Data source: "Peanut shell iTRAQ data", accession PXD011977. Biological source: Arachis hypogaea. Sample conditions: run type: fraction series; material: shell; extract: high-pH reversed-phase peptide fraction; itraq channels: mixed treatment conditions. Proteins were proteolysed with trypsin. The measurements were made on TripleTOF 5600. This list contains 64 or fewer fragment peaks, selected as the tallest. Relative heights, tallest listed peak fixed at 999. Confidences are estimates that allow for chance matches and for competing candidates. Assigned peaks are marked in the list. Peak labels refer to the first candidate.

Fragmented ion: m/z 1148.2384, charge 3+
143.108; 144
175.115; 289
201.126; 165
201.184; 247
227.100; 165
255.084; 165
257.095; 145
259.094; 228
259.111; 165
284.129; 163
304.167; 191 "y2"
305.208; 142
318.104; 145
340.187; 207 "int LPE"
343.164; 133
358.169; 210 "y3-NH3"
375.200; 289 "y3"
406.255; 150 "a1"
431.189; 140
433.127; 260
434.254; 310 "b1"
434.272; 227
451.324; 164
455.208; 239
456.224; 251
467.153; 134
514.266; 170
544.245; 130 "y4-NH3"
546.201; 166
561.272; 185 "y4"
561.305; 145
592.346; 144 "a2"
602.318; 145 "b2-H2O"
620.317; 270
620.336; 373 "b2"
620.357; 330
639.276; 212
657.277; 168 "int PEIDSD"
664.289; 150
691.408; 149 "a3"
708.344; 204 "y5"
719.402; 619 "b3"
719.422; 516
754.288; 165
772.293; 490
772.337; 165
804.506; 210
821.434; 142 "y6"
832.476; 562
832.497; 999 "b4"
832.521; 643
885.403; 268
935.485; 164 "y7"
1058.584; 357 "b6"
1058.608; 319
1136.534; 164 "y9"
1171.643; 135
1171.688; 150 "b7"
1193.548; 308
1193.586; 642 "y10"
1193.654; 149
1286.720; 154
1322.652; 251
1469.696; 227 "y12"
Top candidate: [iTRAQ8plex]-EWVLPEIDSDDIVSAFEGNSNLFWAER (very strong, 99%)
Modified residues: an iTRAQ 8-plex tag on the N-terminus | Formula: C149[13C]7H228N37[15N]O50 | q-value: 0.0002 | Protein match: threonine synthase (Ahy_B08g094345, A0A444Y8N8) | Species: Arachis hypogaea | Measured neutral mass: 3441.693 Da | Residues the ladder does not order: P5-E6, D8-A15, F16-E17, N19-S20, E26-R27